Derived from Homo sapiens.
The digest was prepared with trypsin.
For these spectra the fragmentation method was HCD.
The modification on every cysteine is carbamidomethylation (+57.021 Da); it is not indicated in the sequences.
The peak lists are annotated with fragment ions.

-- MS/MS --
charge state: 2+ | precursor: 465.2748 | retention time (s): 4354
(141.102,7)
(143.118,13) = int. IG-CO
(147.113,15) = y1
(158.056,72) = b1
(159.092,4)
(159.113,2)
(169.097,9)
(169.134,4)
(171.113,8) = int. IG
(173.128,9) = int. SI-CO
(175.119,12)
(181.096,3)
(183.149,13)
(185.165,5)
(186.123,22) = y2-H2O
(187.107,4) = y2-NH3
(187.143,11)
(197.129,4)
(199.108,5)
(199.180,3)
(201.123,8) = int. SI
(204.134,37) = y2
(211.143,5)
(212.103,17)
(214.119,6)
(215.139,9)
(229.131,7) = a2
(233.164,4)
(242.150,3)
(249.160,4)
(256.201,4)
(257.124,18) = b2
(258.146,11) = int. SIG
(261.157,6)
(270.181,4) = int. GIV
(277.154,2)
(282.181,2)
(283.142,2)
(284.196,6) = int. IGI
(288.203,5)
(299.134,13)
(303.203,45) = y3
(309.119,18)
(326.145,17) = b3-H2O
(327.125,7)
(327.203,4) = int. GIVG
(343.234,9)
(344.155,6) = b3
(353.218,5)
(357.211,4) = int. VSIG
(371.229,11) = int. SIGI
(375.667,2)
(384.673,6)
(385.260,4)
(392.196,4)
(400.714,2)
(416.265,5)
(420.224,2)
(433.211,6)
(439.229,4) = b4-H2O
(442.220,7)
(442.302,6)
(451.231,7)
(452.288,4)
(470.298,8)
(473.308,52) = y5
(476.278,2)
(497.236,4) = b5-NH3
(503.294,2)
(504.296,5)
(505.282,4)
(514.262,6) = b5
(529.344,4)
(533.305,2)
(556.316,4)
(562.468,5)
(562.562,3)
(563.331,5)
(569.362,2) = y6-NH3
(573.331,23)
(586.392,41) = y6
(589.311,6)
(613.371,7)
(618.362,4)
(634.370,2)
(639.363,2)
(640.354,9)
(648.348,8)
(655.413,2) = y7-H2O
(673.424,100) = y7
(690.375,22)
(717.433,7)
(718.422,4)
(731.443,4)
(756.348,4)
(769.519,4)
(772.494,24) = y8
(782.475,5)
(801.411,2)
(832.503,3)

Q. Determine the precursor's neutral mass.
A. Applying (m/z − 1.00728) × 2 yields 928.535 Da.

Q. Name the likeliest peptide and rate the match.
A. [Carbamyl]-NVSIGIVGK
Chance of being right: 99%
Also possible: n/a

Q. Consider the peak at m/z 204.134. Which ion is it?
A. For m/z 204.134, the assignment is y2: the last 2 residues (GK), charge 1+.